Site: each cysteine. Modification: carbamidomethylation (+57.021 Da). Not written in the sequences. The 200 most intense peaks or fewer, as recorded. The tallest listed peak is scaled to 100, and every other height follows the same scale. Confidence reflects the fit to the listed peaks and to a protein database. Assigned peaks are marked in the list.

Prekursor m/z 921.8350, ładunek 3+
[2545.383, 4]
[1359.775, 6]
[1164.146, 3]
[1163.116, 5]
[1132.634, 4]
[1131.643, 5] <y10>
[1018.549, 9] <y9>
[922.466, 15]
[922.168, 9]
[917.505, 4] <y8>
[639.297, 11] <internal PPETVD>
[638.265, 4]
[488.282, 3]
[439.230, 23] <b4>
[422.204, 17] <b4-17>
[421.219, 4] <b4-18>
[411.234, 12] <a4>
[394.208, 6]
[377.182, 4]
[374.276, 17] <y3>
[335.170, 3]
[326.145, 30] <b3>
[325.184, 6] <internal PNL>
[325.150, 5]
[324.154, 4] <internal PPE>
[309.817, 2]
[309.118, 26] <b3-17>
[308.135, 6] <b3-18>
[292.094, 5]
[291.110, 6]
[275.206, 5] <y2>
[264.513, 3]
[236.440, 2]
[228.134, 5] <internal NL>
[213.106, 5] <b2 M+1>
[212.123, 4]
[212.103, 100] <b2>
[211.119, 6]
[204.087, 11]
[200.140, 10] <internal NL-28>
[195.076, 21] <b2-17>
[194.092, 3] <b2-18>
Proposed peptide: NPNLPPETVDSLKNILTSNNIDVKK
How sure: very likely
Modified residues: none | Chemical formula: C120H203N33O41 | Calculated mass: 2762.4814 Da | Cleavages seen: 8 of 24 | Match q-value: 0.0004 | Protein's organism: Homo sapiens | Order taken from the database: N1-P2, P5-I15, S18-D22

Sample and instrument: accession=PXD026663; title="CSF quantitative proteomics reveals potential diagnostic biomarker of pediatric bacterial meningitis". In terms of species, the sample is from Homo sapiens. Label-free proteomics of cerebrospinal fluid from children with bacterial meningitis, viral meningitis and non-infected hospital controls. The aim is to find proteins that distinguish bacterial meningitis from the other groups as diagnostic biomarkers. Sample conditions: material: cerebrospinal fluid. Protease: trypsin. The peptides were measured on Q Exactive. Fragment m/z values are singly charged equivalents where a charge could be assigned, and as recorded otherwise.